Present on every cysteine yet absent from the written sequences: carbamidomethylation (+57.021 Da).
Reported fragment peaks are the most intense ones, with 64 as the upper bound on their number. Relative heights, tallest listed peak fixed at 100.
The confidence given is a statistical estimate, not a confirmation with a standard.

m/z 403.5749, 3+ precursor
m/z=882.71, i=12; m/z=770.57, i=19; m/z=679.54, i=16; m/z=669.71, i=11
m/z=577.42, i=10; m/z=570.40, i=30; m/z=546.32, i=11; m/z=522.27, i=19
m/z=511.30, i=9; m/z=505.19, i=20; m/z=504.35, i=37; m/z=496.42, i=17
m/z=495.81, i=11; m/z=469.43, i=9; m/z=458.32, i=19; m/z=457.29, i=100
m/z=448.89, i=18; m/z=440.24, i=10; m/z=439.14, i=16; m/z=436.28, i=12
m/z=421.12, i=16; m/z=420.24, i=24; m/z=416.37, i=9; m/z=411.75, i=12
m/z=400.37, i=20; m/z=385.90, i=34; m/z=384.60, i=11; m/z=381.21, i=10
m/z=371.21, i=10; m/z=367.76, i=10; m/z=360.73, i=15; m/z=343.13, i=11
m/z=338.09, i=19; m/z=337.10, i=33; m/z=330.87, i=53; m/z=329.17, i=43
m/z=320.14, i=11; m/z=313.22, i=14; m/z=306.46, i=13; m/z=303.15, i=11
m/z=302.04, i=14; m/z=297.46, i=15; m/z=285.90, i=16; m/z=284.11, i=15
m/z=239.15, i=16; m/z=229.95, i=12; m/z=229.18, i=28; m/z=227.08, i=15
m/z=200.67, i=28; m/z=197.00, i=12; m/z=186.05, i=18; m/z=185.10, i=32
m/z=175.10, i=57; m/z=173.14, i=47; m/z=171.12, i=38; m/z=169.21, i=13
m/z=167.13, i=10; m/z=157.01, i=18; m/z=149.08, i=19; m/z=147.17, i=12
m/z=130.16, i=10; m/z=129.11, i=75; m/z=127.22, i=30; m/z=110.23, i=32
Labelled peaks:
175.10	y1
400.37	y3
457.29	y4
570.40	y5
285.90	y5^2
770.57	y7
385.90	y7^2
436.28	y8^2
337.10	y9^3
439.14	b4
173.14	a2
320.14	b6^2 or b3-H2O
110.23	H immonium
458.32	y4 iso1
Ranked matches:
#1 SIHTTVIGPKR (confidence 99%)
Modifications: none; Chemical formula: C53H93N17O15; Monoisotopic mass: 1207.7037 Da; Precursor mass error: -0.7 ppm; Bonds covered: 7 of 10; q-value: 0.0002; Measured neutral mass: 1207.703 Da

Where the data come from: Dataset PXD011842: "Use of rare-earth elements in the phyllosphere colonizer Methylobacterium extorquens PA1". Species of origin: Methylorubrum extorquens PA1. Experimental condition: strain: PA1; material: bacterial cells. Proteins were cut into peptides with trypsin. Recorded with HCD fragmentation (instrument: Orbitrap Fusion). Low-resolution MS/MS; allow 0.5 m/z on fragment masses.